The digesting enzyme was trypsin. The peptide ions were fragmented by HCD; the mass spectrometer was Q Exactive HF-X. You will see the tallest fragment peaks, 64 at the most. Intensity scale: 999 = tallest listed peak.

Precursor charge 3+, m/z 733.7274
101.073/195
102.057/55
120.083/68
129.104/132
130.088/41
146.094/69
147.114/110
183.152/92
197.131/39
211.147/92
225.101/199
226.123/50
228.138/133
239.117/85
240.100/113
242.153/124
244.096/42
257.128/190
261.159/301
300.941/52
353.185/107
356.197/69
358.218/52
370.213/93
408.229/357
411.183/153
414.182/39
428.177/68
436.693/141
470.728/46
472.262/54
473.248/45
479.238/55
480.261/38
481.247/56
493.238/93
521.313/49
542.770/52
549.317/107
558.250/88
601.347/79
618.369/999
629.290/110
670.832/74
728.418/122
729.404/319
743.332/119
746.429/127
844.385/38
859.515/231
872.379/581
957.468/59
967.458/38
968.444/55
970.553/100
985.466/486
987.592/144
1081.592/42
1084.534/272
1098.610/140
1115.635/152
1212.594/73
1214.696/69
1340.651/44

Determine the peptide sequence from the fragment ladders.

The precursor's neutral mass is 2198.160 Da, given m/z 733.7274 and charge 3+.

y series from the C-terminal end, starting value H2O + H+ (19.018):
y1 147.114: +128.096 = K
y2 261.159: +114.045 = N
y3 408.229: +147.070 = F
y4 521.313: +113.084 = L/I
y5 618.369: +97.056 = P
y6 746.429: +128.060 = Q
y7 859.515: +113.086 = L/I
y9 1115.635: +256.120 = a gap consistent with Q + Q
y10 1214.696: +99.061 = V
Spacing between the final y ion and MH+: 984.47 = a gap (residues unknown)

b series, read from the N-terminus, beginning at a proton (1.007):
b2 225.101: +224.094 = a gap that could be H + S
b3 411.183: +186.082 = W
b4 558.250: +147.067 = F
b5 629.290: +71.040 = A
b6 743.332: +114.042 = N
b7 872.379: +129.047 = E
b8 985.466: +113.087 = L/I
b9 1084.534: +99.068 = V
b10 1212.594: +128.060 = Q
b11 1340.651: +128.057 = Q

Result: <gap 224.094>WFANELVQQLQPLFNK, incomplete where a mass is shown. Any L could be I.

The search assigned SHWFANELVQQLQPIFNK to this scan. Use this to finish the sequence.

Gap 224.094 -> SH (224.091)
Total: 2198.127 Da calculated, 2198.160 Da from the precursor.

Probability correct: 99%
What each peak is: 147.114 y1, 261.159 y2, 408.229 y3, 521.313 y4, 618.369 y5, 746.429 y6, 859.515 y7, 1115.635 y9, 1214.696 y10, 225.101 b2, 411.183 b3, 558.250 b4, 629.290 b5, 743.332 b6, 872.379 b7, 436.693 b7²⁺, 985.466 b8, 493.238 b8²⁺, 1084.534 b9, 542.770 b9²⁺, 1212.594 b10, 1340.651 b11, 670.832 b11²⁺, 129.104 y1-H2O, 130.088 y1-NH3, 601.347 y5-NH3, 729.404 y6-NH3, 970.553 y8-NH3, 1098.610 y9-NH3, 428.177 b7-NH3²⁺, 967.458 b8-H2O, 968.444 b8-NH3, 844.385 a7, 957.468 a8, 183.152 internal PI-CO, 211.147 internal PI, 226.123 internal QP, 228.138 internal VQ, 242.153 internal QL, 244.096 internal NE, 257.128 internal QQ, 356.197 internal VQQ, 358.218 internal PIF, 370.213 internal QQL, 472.262 internal PIFN, 101.073 immonium Q, 102.057 immonium E, 120.083 immonium F